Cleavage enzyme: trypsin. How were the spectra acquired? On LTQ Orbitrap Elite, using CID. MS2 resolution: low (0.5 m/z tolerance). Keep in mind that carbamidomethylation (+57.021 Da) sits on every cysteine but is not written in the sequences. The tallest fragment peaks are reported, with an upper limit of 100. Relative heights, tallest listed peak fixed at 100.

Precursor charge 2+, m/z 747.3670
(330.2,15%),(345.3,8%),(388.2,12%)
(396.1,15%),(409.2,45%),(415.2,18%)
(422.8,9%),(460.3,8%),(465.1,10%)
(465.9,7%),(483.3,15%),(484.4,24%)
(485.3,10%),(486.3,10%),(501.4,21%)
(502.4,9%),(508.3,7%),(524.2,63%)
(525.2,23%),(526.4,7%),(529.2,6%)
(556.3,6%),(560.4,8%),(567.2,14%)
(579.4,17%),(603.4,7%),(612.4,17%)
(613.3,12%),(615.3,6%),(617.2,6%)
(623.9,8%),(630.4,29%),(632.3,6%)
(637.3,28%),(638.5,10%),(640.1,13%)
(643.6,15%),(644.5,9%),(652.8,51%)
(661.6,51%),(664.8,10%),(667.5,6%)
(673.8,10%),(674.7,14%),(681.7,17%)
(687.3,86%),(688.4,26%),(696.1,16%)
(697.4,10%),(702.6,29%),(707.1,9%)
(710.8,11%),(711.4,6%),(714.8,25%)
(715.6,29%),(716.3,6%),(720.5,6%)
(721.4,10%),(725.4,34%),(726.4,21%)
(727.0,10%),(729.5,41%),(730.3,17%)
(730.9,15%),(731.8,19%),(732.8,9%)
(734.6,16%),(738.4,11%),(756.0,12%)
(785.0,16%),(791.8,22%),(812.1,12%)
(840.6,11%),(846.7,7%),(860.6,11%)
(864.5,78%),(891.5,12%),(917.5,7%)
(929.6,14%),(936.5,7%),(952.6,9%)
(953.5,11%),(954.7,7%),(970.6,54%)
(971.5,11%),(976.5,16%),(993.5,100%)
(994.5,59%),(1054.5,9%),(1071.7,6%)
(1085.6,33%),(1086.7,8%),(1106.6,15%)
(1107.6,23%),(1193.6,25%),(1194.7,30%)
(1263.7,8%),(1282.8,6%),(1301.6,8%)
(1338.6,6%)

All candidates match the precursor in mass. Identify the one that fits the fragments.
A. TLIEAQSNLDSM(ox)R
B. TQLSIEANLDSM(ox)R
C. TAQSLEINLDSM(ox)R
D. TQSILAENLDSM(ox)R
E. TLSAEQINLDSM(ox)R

Best fit: C
Per candidate, the matched b and y ions number 7 for A, 5 for B, 13 for C, 5 for D and 9 for E.

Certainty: confident, 99%
Peak annotations: 409.2: y3 +SM(ox)R | 524.2: y4 +D | 637.3: y5 +L | 864.5: y7 +IN | 993.5: y8 +E | 1106.6: y9 +L | 1193.6: y10 +S | 661.6: y11 2+ +Q | 388.2: b4 | 501.4: b5 +L | 630.4: b6 +E | 970.6: b9 +INL | 1085.6: b10 +D | 483.3: b5-H2O | 612.4: b6-H2O | 725.4: b7-H2O | 952.6: b9-H2O | 953.5: b9-NH3 | 1301.6: b12-H2O | 738.4: precursor-H2O 2+ | 502.4: b5 13C | 525.2: y4 13C | 954.7: b9-NH3 13C | 971.5: b9 13C | 994.5: y8 13C | 1086.7: b10 13C